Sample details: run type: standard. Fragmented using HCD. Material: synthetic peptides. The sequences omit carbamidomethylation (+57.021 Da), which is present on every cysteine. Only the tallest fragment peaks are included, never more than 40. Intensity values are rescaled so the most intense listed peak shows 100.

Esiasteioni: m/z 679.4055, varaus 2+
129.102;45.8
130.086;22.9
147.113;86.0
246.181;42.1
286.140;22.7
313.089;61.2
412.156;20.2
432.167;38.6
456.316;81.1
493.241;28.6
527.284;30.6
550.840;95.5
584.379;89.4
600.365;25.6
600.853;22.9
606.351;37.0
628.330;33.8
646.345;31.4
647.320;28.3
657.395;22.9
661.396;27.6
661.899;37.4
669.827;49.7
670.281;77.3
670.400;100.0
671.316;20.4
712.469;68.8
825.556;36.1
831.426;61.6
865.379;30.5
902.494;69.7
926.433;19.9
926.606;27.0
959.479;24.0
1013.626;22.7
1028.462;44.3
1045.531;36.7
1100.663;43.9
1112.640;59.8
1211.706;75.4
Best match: TGVSSTIKGAPLVK - 99%
Backbone bonds with an ion: 10 of 13; Precursor neutral mass: 1356.796 Da; Stretches of unproven order: T1-G2, G9-A10, P11-L12
Peak labels: 147.113 y1 | 246.181 y2 | 456.316 y4 | 584.379 y6 | 712.469 y7 | 825.556 y8 | 926.606 y9 | 1013.626 y10 | 1100.663 y11 | 550.840 y11++ | 600.365 y12++ | 646.345 b7 | 902.494 b10 | 1112.640 b12 | 1211.706 b13 | 606.351 b13++ | 129.102 y1-H2O | 130.086 y1-NH3 | 628.330 b7-H2O | 670.400 parent-H2O++